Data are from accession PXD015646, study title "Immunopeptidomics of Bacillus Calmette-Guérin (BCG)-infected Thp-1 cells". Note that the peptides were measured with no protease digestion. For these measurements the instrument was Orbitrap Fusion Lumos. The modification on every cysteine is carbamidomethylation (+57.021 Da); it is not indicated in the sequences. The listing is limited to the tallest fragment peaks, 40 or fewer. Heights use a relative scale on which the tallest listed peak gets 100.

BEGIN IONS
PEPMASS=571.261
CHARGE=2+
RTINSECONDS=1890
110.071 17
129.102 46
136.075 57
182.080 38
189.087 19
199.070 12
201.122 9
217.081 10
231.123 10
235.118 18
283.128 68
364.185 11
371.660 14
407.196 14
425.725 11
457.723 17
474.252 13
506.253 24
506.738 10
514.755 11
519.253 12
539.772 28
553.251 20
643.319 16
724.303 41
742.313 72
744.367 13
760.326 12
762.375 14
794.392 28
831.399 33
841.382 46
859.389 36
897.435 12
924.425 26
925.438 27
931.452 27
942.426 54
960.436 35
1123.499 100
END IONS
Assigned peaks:
- y1+, 182.080
- y2+, 283.128
- y4+, 519.253
- y6+, 762.375
- y7+, 925.438
- y8++, 506.738
- b2+, 217.081
- b6+, 760.326
- b7+, 859.389
- b8+, 960.436
- y3-H2O+, 364.185
- y6-H2O+, 744.367
- b2-H2O+, 199.070
- b6-H2O+, 742.313
- b6-H2O++, 371.660
- b7-H2O+, 841.382
- b8-H2O+, 942.426
- a2+, 189.087
- a7+, 831.399
- VT internal, 201.122
- H immonium, 110.071
- Y immonium, 136.075
Best match: ESYDKHVTY (firm, 99%)
Modified residues: none | Molecular formula: C51H72N12O18 | Theoretical neutral mass: 1140.5088 Da | Matched intensity: 57% | Measured neutral mass: 1140.507 Da | Residues whose order the peaks leave open: D4-K5